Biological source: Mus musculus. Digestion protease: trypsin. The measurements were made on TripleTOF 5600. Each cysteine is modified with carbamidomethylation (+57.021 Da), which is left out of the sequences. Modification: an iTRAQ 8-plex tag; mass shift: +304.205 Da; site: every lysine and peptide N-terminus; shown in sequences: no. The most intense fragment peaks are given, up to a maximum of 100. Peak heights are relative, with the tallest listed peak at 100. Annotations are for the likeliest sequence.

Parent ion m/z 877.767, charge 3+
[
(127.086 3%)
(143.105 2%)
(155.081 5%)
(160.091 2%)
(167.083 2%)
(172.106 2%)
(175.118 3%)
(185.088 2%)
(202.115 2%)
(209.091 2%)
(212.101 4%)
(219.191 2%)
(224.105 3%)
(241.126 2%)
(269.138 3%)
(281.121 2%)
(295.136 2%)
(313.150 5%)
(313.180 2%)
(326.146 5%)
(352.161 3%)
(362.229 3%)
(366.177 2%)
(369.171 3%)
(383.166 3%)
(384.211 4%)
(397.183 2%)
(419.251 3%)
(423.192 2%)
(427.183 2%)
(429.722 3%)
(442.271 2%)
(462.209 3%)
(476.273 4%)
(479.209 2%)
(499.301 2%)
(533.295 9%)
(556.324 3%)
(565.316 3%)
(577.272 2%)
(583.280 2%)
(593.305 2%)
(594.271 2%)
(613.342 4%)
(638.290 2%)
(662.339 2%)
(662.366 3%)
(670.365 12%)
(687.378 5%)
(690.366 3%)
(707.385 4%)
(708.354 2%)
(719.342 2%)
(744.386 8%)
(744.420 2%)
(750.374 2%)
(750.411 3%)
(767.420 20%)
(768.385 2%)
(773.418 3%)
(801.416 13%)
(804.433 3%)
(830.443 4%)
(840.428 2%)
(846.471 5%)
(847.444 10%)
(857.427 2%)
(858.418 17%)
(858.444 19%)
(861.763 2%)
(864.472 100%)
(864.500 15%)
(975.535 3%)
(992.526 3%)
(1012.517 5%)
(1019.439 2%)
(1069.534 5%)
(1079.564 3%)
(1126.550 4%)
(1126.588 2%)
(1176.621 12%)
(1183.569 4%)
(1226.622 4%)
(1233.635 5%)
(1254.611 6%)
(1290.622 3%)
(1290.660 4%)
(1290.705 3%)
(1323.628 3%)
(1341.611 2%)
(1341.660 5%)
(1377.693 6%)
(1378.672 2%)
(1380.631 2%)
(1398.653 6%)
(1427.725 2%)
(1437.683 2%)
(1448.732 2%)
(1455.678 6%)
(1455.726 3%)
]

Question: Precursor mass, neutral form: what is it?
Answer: 2630.279 Da, the result of (m/z minus 1.00728) times 3.

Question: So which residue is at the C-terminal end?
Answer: R, that is, arginine.

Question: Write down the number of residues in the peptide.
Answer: It contains 31 residues.

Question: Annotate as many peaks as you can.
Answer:
y1 +R: 175.118
y4 +PGI: 442.271
y5 +G: 499.301
y6 +G: 556.324
y7 +G: 613.342
y8 +G: 670.365
y9 +P: 767.420
y9(2+): 384.211
y10 +P: 864.472
y11 +Q: 992.526
y12 +S: 1079.564
y13 +P: 1176.621
y14 +G: 1233.635
y15 +G: 1290.660
y16 +S: 1377.693
y17 +A: 1448.732
y28(3+): 719.342
b1 +G: 362.229
b2 +G: 419.251
b3 +G: 476.273
b4 +G: 533.295
b6 +PG: 687.378
b7 +G: 744.386
b8 +G: 801.416
b9 +G: 858.444
b11 +PG: 1012.517
b12 +G: 1069.534
b13 +G: 1126.550
b14 +G: 1183.569
b15 +A: 1254.611
b16 +S: 1341.660
b17 +G: 1398.653
b18 +G: 1455.678
y10-NH3: 847.444
b9-H2O: 840.428
b16-H2O: 1323.628
b17-H2O: 1380.631
b18-H2O: 1437.683
a8: 773.418
a9: 830.443
a15: 1226.622
int GP-CO: 127.086
int GP: 155.081
int PSQ: 313.150
int PGGGG: 326.146
int PPGGG: 366.177
int PGGGGA: 397.183

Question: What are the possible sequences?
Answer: GGGGPGGGGPGGGGASGGPSQPPGGGGPGIR (prob. 99%)